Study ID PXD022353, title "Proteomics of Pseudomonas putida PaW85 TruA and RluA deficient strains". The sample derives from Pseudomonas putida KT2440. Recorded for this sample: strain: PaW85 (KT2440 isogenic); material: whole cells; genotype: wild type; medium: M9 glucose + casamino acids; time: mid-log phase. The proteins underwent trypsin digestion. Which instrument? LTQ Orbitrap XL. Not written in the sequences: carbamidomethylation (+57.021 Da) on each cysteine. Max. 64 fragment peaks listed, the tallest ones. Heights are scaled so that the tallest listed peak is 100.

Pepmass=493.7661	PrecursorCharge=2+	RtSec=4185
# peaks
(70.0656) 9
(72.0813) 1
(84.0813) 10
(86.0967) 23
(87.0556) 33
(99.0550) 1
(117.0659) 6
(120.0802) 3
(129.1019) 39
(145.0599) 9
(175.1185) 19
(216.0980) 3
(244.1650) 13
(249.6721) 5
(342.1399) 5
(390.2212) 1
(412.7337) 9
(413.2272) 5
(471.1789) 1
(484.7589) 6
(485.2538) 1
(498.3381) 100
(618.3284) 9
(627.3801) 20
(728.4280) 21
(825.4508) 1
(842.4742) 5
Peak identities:
- y1, 175.1185
- y4, 498.3381
- y4(2+), 249.6721
- y5, 627.3801
- y6, 728.4280
- y7, 842.4742
- b2, 145.0599
- y7-NH3, 825.4508
- y7-H2O(2+), 412.7337
- y7-NH3(2+), 413.2272
- b4-H2O, 342.1399
- b5-H2O, 471.1789
- a2, 117.0659
- prec-H2O(2+), 484.7589
- prec-NH3(2+), 485.2538
- int. NT, 216.0980
- imm(P), 70.0656
- imm(L/I), 86.0967
- imm(N), 87.0556
Rank 1: GSNTEPLLR
Probability correct: 99%
Modified residues: none; Chemical formula: C41H71N13O15; Precursor mass error: -1.6 ppm; Share of listed intensity explained: 79%; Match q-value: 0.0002; From protein: phosphomannomutase (cpsG, Q88LZ9)